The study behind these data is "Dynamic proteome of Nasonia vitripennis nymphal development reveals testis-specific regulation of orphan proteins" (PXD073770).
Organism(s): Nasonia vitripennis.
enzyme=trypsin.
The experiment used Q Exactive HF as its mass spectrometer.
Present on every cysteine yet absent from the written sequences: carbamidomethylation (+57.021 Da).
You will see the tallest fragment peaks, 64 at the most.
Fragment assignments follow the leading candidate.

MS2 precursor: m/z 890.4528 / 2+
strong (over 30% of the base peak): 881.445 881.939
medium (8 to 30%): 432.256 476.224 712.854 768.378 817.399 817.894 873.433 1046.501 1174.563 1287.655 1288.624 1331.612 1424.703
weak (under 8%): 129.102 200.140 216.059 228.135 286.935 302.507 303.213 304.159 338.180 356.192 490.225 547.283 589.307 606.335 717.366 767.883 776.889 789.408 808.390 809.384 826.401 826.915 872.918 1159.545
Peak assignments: 129.102 (y1-H2O), 200.140 (a2), 228.135 (b2), 303.213 (y2), 338.180 (b3-H2O), 356.192 (b3), 432.256 (y3), 476.224 (b4-NH3), 547.283 (y4), 589.307 (b5-NH3), 606.335 (b5), 712.854 (y11 2+), 717.366 (b6-NH3), 767.883 (y12-H2O 2+), 768.378 (y12-NH3 2+), 776.889 (y12 2+), 789.408 (y6), 808.390 (b13-H2O 2+), 817.399 (b13 2+), 817.894 (b13 2+ M+1), 881.445 (precursor-H2O 2+), 881.939 (precursor-NH3 2+), 1046.501 (y8), 1174.563 (y9), 1287.655 (y10), 1331.612 (b11-NH3), 1424.703 (y11)
Call: QVQHLQQELEDERK
Probability: 99%
Chemical formula: C74H122N24O27
Theoretical neutral mass: 1778.8911 Da
Bond coverage: 10 of 13
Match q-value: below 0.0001
Observed mass: 1778.891 Da
Order not shown by the fragments: Q1-V2, Q7-E8, L9-E10